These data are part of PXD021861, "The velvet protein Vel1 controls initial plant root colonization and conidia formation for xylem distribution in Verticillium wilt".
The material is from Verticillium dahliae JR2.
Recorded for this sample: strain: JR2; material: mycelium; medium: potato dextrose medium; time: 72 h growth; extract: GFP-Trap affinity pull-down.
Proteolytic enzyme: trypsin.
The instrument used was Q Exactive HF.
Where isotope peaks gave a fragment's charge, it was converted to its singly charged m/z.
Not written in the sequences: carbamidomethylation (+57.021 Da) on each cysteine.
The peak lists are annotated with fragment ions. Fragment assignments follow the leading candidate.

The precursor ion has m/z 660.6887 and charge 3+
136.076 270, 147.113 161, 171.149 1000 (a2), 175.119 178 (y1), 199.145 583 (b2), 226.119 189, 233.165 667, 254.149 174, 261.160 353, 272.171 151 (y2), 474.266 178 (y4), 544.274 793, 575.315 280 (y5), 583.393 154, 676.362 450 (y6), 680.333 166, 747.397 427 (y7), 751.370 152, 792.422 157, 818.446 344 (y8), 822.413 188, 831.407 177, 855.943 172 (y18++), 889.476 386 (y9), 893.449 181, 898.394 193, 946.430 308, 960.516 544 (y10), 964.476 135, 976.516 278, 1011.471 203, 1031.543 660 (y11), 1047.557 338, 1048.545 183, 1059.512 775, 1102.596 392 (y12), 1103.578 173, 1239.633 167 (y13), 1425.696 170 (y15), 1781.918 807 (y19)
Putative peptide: VVATALGEHAAAAAATTTTPR
Match confidence: very strong
Modifications: none
Formula: C84H142N26O29
Explained intensity: 52%
Backbone bonds with an ion: 15 of 20
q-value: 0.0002
Neutral mass: 1979.044 Da
Stretches of unproven order: T4-L6, G7-E8